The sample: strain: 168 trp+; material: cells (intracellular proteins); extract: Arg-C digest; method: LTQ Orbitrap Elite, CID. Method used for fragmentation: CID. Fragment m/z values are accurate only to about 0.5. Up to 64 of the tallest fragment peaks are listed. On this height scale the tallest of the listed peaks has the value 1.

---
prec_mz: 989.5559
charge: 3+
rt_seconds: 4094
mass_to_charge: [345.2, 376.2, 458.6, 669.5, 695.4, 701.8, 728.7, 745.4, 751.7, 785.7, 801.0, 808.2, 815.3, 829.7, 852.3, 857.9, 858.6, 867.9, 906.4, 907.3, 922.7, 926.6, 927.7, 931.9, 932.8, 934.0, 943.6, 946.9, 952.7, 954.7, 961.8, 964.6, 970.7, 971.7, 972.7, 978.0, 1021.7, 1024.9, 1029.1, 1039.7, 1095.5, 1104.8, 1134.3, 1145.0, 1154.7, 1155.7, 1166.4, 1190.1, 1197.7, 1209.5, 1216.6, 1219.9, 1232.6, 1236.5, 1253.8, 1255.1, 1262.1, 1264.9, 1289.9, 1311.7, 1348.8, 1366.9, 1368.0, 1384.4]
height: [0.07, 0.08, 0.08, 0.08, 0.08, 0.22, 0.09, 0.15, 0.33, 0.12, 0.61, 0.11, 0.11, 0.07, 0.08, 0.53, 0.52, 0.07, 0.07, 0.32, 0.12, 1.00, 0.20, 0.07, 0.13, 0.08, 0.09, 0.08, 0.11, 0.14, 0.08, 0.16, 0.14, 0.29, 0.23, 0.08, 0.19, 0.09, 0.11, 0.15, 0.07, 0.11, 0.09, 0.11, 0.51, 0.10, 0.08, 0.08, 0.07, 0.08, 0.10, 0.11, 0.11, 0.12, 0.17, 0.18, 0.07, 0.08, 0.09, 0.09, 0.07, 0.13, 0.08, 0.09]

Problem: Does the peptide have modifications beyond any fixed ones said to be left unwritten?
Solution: None to report.

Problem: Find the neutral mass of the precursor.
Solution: By the relation M = (m/z − 1.00728) × 3, M is 2965.646 Da.

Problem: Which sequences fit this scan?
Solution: TTAFLIAQKELADVVLVDIPQLENPTK 99%

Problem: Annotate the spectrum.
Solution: 701.8 -> b13++ or y19-H2O+++, 751.7 -> b14++, 801.0 -> b15++, 857.9 -> b16++, 907.3 -> b17++, 926.6 -> y8, 927.7 -> y8 M+1, 932.8 -> y17++, 964.6 -> b18++, 1039.7 -> y9, 1154.7 -> y10, 1155.7 -> y10 M+1, 1253.8 -> y11, 1255.1 -> b23++, 1264.9 -> y23-H2O++, 1311.7 -> b24++, 1348.8 -> y12-H2O, 1366.9 -> y12, 1368.0 -> y12 M+1

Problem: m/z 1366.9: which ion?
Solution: The identity of the m/z 1366.9 peak is y12: the last 12 residues (LVDIPQLENPTK), charge 1+.

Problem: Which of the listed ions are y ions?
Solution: y8, y9, y10, y11, y12 and y17.

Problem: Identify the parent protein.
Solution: Malate dehydrogenase (mdh, P49814), residues 19 to 45.